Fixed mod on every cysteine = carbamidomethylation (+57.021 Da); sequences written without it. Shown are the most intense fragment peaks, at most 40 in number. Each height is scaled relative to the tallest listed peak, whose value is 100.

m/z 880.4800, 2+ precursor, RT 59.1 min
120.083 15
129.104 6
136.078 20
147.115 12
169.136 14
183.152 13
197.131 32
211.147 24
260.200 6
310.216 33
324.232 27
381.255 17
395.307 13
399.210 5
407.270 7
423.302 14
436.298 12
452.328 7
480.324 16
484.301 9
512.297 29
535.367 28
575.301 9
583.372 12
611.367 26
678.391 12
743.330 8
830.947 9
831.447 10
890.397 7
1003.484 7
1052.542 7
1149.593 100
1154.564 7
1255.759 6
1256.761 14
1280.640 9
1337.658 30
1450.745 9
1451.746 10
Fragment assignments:
y1 147.12
y2 260.20
y3 407.27
y6 678.39
y10 1052.54
y11 1149.59
y11²⁺ 575.30
y12 1280.64
y13 1337.66
y14 1450.75
y16²⁺ 830.95
b2 197.13
b3 310.22
b4 423.30
b5 480.32
b6 611.37
y1-H2O 129.10
a2 169.14
a4 395.31
a5 452.33
a6 583.37
PL-CO internal 183.15
PL internal 211.15
PLL internal 324.23
PLLG internal 381.26
LGMP internal 399.21
PLLGM internal 512.30
F immonium 120.08
y16²⁺+i 831.45
y14+i 1451.75
Putative IDs:
1. VPLLGMPGTTDAAEFIK	0.99
Modifications: none
Monoisotopic mass: 1758.9226 Da
Explained intensity: 82%
Backbone bonds with an ion: 11 of 16
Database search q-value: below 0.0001
Order not fixed by the main ion series: G8-D11, A12-E14

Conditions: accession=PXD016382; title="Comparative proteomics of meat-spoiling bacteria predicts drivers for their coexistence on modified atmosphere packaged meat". Digestion protease: trypsin. Recorded with HCD fragmentation (instrument: Q Exactive HF-X).